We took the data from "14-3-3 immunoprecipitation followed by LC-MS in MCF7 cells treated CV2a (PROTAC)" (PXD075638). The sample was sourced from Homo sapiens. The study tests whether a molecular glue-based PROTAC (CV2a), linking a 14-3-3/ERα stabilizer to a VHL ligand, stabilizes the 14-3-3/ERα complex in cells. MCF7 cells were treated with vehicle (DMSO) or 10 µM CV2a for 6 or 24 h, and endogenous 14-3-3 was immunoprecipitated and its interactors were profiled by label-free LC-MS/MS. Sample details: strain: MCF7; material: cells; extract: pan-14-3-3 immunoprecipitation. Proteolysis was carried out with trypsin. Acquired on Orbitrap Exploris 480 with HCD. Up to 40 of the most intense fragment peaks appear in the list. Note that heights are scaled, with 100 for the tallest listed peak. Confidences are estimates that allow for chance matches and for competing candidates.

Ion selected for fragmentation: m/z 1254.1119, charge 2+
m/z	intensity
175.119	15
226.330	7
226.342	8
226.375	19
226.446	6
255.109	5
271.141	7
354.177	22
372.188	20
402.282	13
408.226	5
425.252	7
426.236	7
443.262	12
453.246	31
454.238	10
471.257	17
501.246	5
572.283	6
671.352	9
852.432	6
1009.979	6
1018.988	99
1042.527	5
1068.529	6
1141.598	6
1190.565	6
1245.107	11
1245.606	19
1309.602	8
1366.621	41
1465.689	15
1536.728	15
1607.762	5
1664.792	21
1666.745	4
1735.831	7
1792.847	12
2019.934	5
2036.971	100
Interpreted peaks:
mz,ion
2036.97,y23
1018.99,y23^2+
1366.62,y15
453.25,b5-H2O
354.18,b4-H2O
1664.79,y19
372.19,b4
1245.61,prec-NH3^2+
471.26,b5
1465.69,y16
175.12,y1
1536.73,y17
402.28,y3
1792.85,y21
443.26,a5
1245.11,prec-H2O^2+
1309.60,y14
271.14,b3
1735.83,y20
1141.60,b13
1068.53,y24^2+
1009.98,y23-H2O^2+
1607.76,y18
501.25,PFGAGA internal
2019.93,y23-NH3
1042.53,b12
Interpretation: VGNTVPFGAGAAVGGGGGSSSSSEDVKR
Est. probability: 0.90
Lower-ranked matches: nothing close
Modified residues: none | Formula: C103H167N33O40 | Calculated monoisotopic mass: 2506.2048 Da | Precursor mass error: +1.8 ppm | Explained intensity: 83% | Bonds covered: 13 of 27 | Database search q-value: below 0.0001 | Protein's organism: Homo sapiens